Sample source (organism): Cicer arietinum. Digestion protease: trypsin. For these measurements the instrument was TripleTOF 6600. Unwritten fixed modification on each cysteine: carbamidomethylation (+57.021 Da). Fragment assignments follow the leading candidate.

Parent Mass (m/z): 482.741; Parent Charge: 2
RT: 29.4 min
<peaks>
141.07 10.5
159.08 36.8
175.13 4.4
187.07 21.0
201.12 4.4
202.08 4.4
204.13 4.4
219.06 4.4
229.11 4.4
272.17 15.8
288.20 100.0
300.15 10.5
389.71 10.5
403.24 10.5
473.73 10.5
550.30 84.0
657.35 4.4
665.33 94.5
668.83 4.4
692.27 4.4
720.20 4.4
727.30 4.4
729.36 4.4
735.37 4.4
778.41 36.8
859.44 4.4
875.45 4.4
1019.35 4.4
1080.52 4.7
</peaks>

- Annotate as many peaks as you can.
  y2	288.20
y3	403.24
y4	550.30
y5	665.33
y6	778.41
y6(2+)	389.71
b2	187.07
b3	300.15
a2	159.08
precursor-H2O(2+)	473.73

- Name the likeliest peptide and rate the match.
    DAIDFDIR | confident

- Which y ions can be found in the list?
  y2, y3, y4, y5 and y6.

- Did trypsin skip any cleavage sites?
  There are none.